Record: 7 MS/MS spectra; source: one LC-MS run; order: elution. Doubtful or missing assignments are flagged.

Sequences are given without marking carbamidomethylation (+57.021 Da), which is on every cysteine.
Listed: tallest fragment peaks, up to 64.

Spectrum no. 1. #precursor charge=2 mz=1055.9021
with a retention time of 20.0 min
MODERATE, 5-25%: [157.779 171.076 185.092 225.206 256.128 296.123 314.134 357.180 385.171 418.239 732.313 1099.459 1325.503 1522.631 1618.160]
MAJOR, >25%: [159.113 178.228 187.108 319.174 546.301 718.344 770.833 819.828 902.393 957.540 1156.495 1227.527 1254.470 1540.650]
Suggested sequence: SVSTPSEAGS(ph)QDS(ph)GDGAVGSR (probable)
Chemical formula: C75H125N25O42P2
Precursor error: +0.3 ppm
Intensity explained: 61%
Protein's organism: Mus musculus
Residues whose order the peaks leave open: S1-V2, S3-S13, G14-D15, G16-A17, G19-R21
Matched peaks: 159.113 [a2]; 185.092 [int(PS)]; 187.108 [b2]; 256.128 [b3-18]; 296.123 [int(PSE-18)]; 314.134 [int(PSE)]; 319.174 [y3]; 357.180 [b4-18]; 385.171 [int(PSEA)]; 418.239 [y4]; 546.301 [y6]; 718.344 [y8]; 819.828 [y17-98^2+]; 902.393 [y10-98]; 1254.470 [y13-98]; 1325.503 [y14-98]

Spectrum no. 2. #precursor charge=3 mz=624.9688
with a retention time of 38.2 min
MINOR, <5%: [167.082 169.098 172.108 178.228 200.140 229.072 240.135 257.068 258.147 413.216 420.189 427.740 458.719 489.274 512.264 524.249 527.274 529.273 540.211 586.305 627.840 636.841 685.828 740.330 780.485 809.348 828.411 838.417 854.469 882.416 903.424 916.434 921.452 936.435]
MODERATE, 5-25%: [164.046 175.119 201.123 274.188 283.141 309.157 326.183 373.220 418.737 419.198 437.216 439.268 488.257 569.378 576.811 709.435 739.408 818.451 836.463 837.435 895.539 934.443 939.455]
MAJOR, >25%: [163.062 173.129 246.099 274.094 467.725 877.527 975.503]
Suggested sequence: SIGSASPGPGQPPLSS(ph)PTR (probable); or SIGSASPGPGQPPLS(ph)SPTR (unlikely)
Same sequence; the site is what is uncertain.
Chemical formula: C76H126N23O30P
Precursor error: +3.6 ppm
Intensity explained: 30%
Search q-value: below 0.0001
Protein's organism: Mus musculus
Residues whose order the peaks leave open: S1-I2, S4-S6, P7-Q11, L14-S16, P17-T18
Matched peaks for the first candidate: 173.129 [a2]; 175.119 [y1]; 201.123 [b2]; 240.135 [b3-18]; 258.147 [b3]; 283.141 [int(PGQ)]; 309.157 [int(PGPG)]; 373.220 [y3]; 418.737 [y8-98^2+]; 419.198 [y7^2+]; 437.216 [int(PGPGQ)]; 458.719 [y8-18^2+]; 467.725 [y8^2+]; 529.273 [y5-98]; 636.841 [y13-98^2+]; 685.828 [y13^2+]; 739.408 [y7-98]; 740.330 [y6]; 836.463 [y8-98]; 916.434 [y8-18]; 921.452 [b11-18]; 934.443 [y8]; 939.455 [b11]

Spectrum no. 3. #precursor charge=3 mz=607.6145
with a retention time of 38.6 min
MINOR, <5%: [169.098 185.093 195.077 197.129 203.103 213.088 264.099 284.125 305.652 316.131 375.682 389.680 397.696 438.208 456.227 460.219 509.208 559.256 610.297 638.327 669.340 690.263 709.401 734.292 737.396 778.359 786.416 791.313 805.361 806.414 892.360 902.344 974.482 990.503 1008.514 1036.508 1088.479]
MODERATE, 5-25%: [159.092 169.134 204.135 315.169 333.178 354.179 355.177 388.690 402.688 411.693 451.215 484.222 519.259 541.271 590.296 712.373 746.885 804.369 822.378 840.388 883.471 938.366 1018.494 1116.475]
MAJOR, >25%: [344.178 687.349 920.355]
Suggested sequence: ETS(ph)PTRGEPVPAWEGK (confident)
Chemical formula: C76H118N21O29P
Precursor error: +4.1 ppm
Intensity explained: 71%
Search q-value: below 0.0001
Protein's organism: Mus musculus
Residues whose order the peaks leave open: E1-S3, P4-E8, G15-K16
Matched peaks: 159.092 [imm W]; 169.098 [int(PA)]; 169.134 [int(PV-28)]; 197.129 [int(PV)]; 203.103 [a2]; 204.135 [y2]; 213.088 [b2-18]; 284.125 [int(GEP)]; 315.169 [y3-18]; 316.131 [int(WE)]; 333.178 [y3]; 344.178 [y6^2+]; 355.177 [int(PAW)]; 484.222 [int(PAWE)]; 509.208 [b9-18^2+]; 519.259 [y4]; 590.296 [y5]; 638.327 [int(PTRGEP)]; 669.340 [y6-18]; 687.349 [y6]; 712.373 [y13^2+]; 734.292 [b6-18]; 746.885 [y14-98^2+]; 786.416 [y7]; 791.313 [b7-18]; 840.388 [b8-98]; 883.471 [y8]; 920.355 [b8-18]; 938.366 [b8]; 1036.508 [b10-98]; 1116.475 [b10-18]

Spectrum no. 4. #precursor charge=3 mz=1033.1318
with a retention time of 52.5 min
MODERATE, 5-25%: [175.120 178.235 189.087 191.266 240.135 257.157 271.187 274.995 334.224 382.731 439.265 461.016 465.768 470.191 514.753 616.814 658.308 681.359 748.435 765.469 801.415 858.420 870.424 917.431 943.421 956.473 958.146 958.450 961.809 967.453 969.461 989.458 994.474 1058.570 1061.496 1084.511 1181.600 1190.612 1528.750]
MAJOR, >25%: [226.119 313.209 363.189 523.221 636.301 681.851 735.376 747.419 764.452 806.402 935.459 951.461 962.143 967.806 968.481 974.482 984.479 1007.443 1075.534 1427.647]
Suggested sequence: RRPVSVS(ph)PS(ph)SSQEISENQYAVICSEK (possible); or RRPVSVS(ph)PSSS(ph)QEISENQYAVICSEK (unlikely); or RRPVSVS(ph)PSS(ph)SQEISENQYAVICSEK (unlikely); or RRPVS(ph)VSPS(ph)SSQEISENQYAVICSEK (unlikely)
Same sequence; the site is what is uncertain.
Matched peaks for the first candidate: 313.209 [b2]; 363.189 [y3]; 382.731 [b7-98^2+]; 514.753 [b9-98^2+]; 523.221 [y4]; 636.301 [y5]; 735.376 [y6]; 764.452 [b7-98]; 806.402 [y7]; 951.461 [y8-18]; 969.461 [y8]; 1427.647 [y12]

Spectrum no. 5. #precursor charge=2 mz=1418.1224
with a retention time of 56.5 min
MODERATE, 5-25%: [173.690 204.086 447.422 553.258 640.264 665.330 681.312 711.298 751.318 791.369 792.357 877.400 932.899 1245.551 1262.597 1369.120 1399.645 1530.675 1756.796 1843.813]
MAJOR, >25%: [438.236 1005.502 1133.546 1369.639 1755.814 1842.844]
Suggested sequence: TEGDS(ph)PAAALSPQMHQEPVQQDFSGK (likely); or T(ph)EGDSPAAALSPQMHQEPVQQDFSGK (unlikely)
Same sequence; the site is what is uncertain.
Protein's organism: Mus musculus
Matched peaks for the first candidate: 438.236 [y4]; 553.258 [y5]; 640.264 [b7-98]; 681.312 [y6]; 711.298 [b8-98]; 751.318 [int(PQMHQE)]; 791.369 [y7-18]; 792.357 [y7-17]; 1005.502 [y9]; 1133.546 [y21^2+]; 1245.551 [y11-17]; 1262.597 [y11]; 1369.120 [precursor-98^2+]; 1399.645 [y12]; 1530.675 [y13]; 1755.814 [y15]; 1842.844 [y16]

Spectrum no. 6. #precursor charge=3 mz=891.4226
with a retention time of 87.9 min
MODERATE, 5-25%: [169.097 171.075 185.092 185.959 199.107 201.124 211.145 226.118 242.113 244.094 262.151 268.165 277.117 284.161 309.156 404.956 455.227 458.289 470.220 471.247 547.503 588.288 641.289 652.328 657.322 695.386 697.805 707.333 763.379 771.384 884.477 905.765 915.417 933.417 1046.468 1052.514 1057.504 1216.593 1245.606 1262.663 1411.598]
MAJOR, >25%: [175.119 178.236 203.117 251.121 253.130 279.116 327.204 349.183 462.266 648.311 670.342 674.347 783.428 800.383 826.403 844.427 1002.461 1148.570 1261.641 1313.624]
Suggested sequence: FMVTPTKIDDIPGLSDTS(ph)PDLSSR (probable); or FMVTPTKIDDIPGLSDT(ph)SPDLSSR (unlikely)
Same sequence; the site is what is uncertain.
Chemical formula: C112H183N28O43PS
Precursor error: +0.3 ppm
Intensity explained: 42%
Residues whose order the peaks leave open: F1-M2, V3-D10, P12-S18, P19-D20
Matched peaks for the first candidate: 175.119 [y1]; 199.107 [int(TP)]; 201.124 [int(VT)]; 211.145 [int(IP)]; 251.121 [a2]; 262.151 [y2]; 268.165 [int(IPG)]; 279.116 [b2]; 327.204 [int(PTK)]; 349.183 [y3]; 462.266 [y4]; 657.322 [y6-17]; 670.342 [int(PTKIDD)]; 674.347 [y6]; 1046.468 [y10-98]; 1148.570 [b10]; 1261.641 [b11]; 1313.624 [y13-98]; 1411.598 [y13]

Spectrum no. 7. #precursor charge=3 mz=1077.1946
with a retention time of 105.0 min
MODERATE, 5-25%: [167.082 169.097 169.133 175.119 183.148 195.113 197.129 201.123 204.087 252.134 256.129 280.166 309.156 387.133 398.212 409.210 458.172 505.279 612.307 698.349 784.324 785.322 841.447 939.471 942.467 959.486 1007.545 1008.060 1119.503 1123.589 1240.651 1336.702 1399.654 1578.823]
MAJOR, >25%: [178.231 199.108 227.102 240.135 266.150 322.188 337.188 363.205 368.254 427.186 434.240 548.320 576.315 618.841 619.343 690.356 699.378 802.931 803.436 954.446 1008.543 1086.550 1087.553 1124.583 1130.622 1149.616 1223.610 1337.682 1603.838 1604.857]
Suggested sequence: GGGGGGS(ph)PGPTAGPEPLSLPGILHFIQHEWAR (likely); or GGGGGGSPGPTAGPEPLS(ph)LPGILHFIQHEWAR (unlikely); or GGGGGGSPGPT(ph)AGPEPLSLPGILHFIQHEWAR (unlikely)
Same sequence; the site is what is uncertain.
Protein's organism: Mus musculus
Matched peaks for the first candidate: 175.119 [y1]; 612.307 [y9^2+]; 698.349 [y5]; 939.471 [y7]; 1007.545 [y17^2+]; 1086.550 [y8]; 1087.553 [y8 iso1]; 1223.610 [y9]; 1336.702 [y10]; 1399.654 [b29^2+]; 1603.838 [y13]

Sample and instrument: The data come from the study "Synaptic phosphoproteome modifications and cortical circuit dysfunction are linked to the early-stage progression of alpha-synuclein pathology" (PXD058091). The biological source of the sample is Mus musculus. Cleavage enzyme: trypsin. Instrument: Orbitrap Fusion Lumos (fragmentation by HCD).